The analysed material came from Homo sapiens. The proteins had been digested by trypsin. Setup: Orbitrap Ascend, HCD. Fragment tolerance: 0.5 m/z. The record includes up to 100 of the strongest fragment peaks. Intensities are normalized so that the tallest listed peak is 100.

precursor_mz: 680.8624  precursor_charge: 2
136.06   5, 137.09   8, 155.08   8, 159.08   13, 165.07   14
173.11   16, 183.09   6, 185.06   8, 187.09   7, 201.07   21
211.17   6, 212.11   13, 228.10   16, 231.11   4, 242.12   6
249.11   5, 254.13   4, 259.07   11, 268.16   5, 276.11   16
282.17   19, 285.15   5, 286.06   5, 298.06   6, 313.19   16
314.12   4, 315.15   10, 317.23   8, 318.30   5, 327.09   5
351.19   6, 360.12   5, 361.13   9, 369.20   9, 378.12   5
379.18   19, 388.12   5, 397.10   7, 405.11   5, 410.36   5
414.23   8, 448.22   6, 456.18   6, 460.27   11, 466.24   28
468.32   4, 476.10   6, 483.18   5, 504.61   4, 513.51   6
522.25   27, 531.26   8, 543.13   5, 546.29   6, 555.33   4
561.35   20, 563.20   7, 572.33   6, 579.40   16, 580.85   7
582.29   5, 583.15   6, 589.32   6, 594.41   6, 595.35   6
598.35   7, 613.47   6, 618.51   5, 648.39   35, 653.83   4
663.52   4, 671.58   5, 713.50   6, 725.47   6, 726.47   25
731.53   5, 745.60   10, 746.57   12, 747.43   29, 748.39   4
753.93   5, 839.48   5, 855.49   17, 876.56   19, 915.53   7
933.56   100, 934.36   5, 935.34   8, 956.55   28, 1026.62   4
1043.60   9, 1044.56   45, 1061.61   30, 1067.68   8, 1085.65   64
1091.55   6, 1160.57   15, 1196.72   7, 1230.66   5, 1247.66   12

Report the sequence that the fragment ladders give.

Converting the precursor at m/z 680.8624 (2+) to neutral mass gives 1359.710 Da.

y fragments, read from the C-terminus, starting with one water and one proton (19.018):
y? 155.08: +136.06 = an unread stretch
y? 212.11: +57.03 = G
y? 313.19: +101.08 = T
y? 460.27: +147.08 = F
y? 561.35: +101.08 = T
y? 648.39: +87.04 = S
y? 747.43: +99.04 = V
y? 876.56: +129.13 = E
y? 933.56: +57.00 = G
y? 1061.61: +128.05 = K/Q
y? 1160.57: +98.96 = V
y? 1247.66: +87.09 = S
Mass difference, last y ion to MH+: 113.06 = L/I

b ladder from the N-terminus, baseline proton = 1.007:
b2 201.07: +200.06 = a gap that could be A + E, or L/I + S, or T + V
b? 713.50: +512.43 = an unread stretch

Reading, N- to C-terminus: LSV(K/Q)GEVSTFTG(136.06 Da) (unresolved stretches are given as masses). Any L could be I.

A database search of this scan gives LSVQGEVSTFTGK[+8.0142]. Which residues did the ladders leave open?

K[+8.0142] weighs 136.109, for the gap of 136.06.
The whole peptide comes to 1359.713 Da, against 1359.710 measured.

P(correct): 99%
Ions assigned: 933.56: y9 | 1044.56: y10-NH3 | 648.39: y6 | 1061.61: y10 | 747.43: y7 | 201.07: b2 | 561.35: y5 | 282.17: b3-H2O | 876.56: y8 | 313.19: y3 | 173.11: a2 | 1160.57: y11 | 212.11: y2 | 1247.66: y12 | 460.27: y4 | 1043.60: y10-H2O | 137.09: y1-H2O | 155.08: y1 | 915.53: y9-H2O | 713.50: b7 | 183.09: b2-H2O | 1230.66: y12-NH3 | 410.36: b4-H2O | 934.36: y9 M+1 | 468.32: b5-NH3 | 748.39: y7 M+1